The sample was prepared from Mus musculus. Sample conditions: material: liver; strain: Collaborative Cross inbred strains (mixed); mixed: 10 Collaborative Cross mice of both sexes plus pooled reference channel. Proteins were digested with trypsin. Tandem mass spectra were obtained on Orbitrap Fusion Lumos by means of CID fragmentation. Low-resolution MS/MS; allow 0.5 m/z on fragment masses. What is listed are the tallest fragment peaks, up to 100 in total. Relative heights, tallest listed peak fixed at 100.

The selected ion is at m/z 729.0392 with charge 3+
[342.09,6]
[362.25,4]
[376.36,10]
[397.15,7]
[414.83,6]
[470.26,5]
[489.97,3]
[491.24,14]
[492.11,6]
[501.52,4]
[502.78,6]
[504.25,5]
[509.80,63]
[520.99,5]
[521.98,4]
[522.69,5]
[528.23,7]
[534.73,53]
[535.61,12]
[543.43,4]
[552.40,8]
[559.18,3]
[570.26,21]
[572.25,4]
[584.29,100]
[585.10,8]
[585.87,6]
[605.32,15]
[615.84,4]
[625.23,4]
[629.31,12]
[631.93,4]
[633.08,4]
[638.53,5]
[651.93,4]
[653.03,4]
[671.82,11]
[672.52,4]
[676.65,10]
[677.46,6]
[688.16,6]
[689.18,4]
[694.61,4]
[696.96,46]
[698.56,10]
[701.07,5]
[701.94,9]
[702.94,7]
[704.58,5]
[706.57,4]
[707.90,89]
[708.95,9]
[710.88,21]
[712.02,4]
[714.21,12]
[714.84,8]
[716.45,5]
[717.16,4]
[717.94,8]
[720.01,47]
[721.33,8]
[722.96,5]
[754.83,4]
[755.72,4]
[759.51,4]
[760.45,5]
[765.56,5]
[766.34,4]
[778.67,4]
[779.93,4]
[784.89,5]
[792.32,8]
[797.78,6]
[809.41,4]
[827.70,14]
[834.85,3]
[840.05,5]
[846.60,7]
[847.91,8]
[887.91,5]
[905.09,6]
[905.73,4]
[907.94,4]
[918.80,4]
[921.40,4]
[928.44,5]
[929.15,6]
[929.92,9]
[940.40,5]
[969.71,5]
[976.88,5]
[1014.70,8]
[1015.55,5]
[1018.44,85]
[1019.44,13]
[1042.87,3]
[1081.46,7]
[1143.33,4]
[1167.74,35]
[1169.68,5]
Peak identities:
mz,ion
376.36,y1
491.24,y2
792.32,y4
1018.44,y6
509.80,y6^2+
929.92,y13^2+
534.73,b7^2+
1167.74,b8
584.29,b8^2+
492.11,y2 M+1
1019.44,y6 M+1
Suggested sequence: [TMT6plex]-PHLM[Oxidation]SQEVPEDWDK[TMT6plex]
Certainty: very strong, 99%
Calculated monoisotopic mass: 2184.0927 Da | Error: +1.4 ppm | Explained intensity: 36% | Source protein: Protein disulfide-isomerase (P4hb, P09103) | Position in protein: 355-368 | Taxon: Mus musculus | Stretches of unproven order: H2-E7, P9-E10, D11-W12